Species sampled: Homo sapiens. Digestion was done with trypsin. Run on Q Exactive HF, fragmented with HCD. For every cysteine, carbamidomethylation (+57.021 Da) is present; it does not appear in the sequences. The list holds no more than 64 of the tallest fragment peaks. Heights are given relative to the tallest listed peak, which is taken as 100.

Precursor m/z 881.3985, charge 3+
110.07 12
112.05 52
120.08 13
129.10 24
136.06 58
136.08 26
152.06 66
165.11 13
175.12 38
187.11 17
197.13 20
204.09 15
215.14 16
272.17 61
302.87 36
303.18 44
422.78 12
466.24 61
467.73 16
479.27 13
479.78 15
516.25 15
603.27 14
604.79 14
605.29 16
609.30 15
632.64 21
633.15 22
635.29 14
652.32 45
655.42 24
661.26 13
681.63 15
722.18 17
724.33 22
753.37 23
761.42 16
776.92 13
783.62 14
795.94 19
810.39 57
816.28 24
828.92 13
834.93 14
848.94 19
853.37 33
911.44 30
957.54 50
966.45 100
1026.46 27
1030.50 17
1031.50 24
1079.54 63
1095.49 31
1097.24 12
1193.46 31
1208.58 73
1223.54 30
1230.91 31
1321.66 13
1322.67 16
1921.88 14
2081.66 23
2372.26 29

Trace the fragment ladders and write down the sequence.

The precursor ion at m/z 881.3985 carries charge 3+, so its neutral mass is 2641.174 Da.

Starting from water plus a proton (19.018), the y series reads from the C-terminus:
y1 175.12: +156.10 = R
y2 303.18: +128.06 = Q
y3 466.24: +163.06 = Y
y4 652.32: +186.08 = W
y5 753.37: +101.05 = T
y6 810.39: +57.02 = G
y7 911.44: +101.05 = T
y8 1026.46: +115.02 = D
y9 1193.46: +167.00 = S(+79.97)
Remainder from the last y ion to MH+: 1448.72 = an unresolved gap

b ions, from the N-terminus, starting at a proton (1.007):
b2 215.14: +214.13 = a gap that fits L/I + T (order open)
b ion 609.30: +394.16 = an unresolved gap
b ion 724.33: +115.03 = D
b ion 853.37: +129.04 = E
b ion 966.45: +113.08 = L/I
b ion 1079.54: +113.09 = L/I
b ion 1208.58: +129.04 = E
b ion 1321.66: +113.08 = L/I

Given the precursor mass, the b ion at 1321.66 and the y ion at 1193.46 break bonds that are 128.07 apart: Q

The steps fix [214.13][394.16]DELLELQS(ph)DTGTWYQR, where a mass stands for residues that they leave open. I and L are not distinguished.

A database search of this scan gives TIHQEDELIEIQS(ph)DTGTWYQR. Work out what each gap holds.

The gap of 214.13 is TI, calculated 214.132.
The gap of 394.16 is HQE, calculated 394.160.
Whole peptide: calculated 2641.170 Da, measured 2641.174.

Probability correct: 99%
Peak identities: 966.45 [b8] | 1208.58 [b10] | 1079.54 [b9] | 466.24 [y3] | 810.39 [y6] | 652.32 [y4] | 303.18 [y2] | 175.12 [y1] | 853.37 [b7] | 1193.46 [y9] | 1095.49 [y9-98] | 911.44 [y7] | 1223.54 [y10-98] | 1026.46 [y8] | 136.08 [immonium Y] | 753.37 [y5] | 724.33 [b6] | 197.13 [b2-18] | 215.14 [b2] | 1322.67 [b11 13C] | 605.29 [b10^2+ 13C] | 609.30 [b5] | 635.29 [y4-17] | 604.79 [b10^2+] | 661.26 [y10^2+] | 1321.66 [b11] | 110.07 [immonium H]